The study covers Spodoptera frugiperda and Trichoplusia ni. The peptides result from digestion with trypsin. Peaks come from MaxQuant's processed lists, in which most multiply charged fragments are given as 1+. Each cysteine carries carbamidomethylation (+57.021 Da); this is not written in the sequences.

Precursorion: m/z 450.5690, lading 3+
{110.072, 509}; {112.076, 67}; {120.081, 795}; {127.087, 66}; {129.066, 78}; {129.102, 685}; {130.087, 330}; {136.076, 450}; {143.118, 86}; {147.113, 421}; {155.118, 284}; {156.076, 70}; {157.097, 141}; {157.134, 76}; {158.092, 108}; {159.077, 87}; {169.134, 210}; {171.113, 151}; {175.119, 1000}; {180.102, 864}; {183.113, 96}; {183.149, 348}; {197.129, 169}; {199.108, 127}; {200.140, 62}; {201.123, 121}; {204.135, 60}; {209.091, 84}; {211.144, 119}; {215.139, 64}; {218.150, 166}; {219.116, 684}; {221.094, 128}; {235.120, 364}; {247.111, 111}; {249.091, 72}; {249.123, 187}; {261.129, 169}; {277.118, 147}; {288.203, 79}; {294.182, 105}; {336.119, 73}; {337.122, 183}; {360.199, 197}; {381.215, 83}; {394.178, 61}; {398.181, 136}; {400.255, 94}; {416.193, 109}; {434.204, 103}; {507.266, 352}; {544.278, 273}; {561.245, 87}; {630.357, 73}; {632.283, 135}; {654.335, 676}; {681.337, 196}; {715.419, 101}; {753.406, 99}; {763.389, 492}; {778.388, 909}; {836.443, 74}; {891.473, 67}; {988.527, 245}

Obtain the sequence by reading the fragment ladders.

The precursor m/z of 450.5690 at charge 3+ translates to a neutral mass of 1348.685 Da.

y ladder (C-terminus first), start = water + proton (19.018):
y1 147.113: +128.095 = K
y2 218.150: +71.037 = A
y3 381.215: +163.065 = Y
y4 544.278: +163.063 = Y
y5 681.337: +137.059 = H
y6 778.388: +97.051 = P
y7 891.473: +113.085 = L/I
y8 988.527: +97.054 = P
From the last y ion to the intact peptide (MH+): 361.17 = an open gap

That gives (361.17 Da)PLPHYYAK; these steps do not settle the rest. L stands for leucine or isoleucine, which have the same mass.

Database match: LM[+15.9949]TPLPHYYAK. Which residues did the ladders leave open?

Gap 361.17 -> LM[+15.9949]T (361.167)
Peptide mass: 1348.685 Da (calculated).

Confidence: 99%
Annotated peaks: immonium H at 110.072; y1-H2O at 129.102; y1-NH3 at 130.087; immonium Y at 136.076; y1 at 147.113; b2-CH4SO at 197.129; y2-H2O at 200.140; y2-NH3 at 201.123; y2 at 218.150; b2 at 261.129; y3 at 381.215; int(PHY) at 398.181; y4 at 544.278; int(PHYY) at 561.245; int(PHYYA) at 632.283; y5 at 681.337; y6 at 778.388; y7 at 891.473; y8 at 988.527